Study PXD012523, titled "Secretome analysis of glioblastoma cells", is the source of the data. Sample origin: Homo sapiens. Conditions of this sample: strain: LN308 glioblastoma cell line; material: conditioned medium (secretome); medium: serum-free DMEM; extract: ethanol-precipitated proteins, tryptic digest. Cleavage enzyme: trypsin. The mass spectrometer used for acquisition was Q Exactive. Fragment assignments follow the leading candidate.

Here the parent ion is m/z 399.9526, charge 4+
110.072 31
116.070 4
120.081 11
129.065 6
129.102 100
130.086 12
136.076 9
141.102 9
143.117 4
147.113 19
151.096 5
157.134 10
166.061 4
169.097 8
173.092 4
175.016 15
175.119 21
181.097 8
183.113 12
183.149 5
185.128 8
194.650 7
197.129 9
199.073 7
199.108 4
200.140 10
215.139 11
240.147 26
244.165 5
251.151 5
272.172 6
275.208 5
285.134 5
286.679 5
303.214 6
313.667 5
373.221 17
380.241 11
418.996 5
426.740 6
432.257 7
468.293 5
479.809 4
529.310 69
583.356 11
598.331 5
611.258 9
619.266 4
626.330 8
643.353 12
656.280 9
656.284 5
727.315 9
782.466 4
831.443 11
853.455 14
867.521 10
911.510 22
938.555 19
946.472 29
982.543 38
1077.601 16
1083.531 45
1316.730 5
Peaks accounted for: 110.072 imm. H, 120.081 imm. F, 129.065 b1, 129.102 y1-H2O, 130.086 y1-NH3, 147.113 y1, 303.214 y2, 313.667 y5-NH3++, 426.740 y7-H2O++, 432.257 y3, 529.310 y4, 626.330 y5-NH3, 643.353 y5, 656.280 b5, 727.315 b6, 853.455 y7-NH3
Call: (cam)-AFHNEAQVNPERK
Est. probability: 0.70
Competing matches: AFH(cam)NEAQVNPERK [0.15]; something else [0.15]
Too few site-determining ions to place the modification firmly.
Protein match: T-complex protein 1 subunit alpha (TCP1, P17987) | Neutral mass: 1595.781 Da